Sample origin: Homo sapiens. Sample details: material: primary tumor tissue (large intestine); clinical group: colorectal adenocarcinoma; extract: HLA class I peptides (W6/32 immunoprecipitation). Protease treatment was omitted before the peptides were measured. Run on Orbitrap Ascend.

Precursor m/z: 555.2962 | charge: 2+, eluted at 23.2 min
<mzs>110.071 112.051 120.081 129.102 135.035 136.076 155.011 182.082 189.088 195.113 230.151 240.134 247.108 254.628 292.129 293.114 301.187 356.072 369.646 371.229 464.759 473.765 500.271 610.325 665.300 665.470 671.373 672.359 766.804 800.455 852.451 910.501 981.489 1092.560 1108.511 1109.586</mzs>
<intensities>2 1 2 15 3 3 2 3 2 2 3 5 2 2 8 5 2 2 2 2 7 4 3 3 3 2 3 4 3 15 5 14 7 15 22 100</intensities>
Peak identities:
imm(Y) 136.076
y1 182.082
a2 230.151
b2-18 240.134
y2-18 292.129
y2-17 293.114
int(ATK) 301.187
b3 371.229
b8^2+ 464.759
b4 500.271
y5 610.325
b6 672.359
b7 800.455
y7 852.451
b8-18 910.501
y8 981.489
p 1109.586
Best candidate: KELEATKQY (confidence 0.99)
Precursor error: +1.3 ppm | Explained intensity: 68% | Backbone bonds with an ion: 7 of 8 | Residues whose order the peaks leave open: A5-T6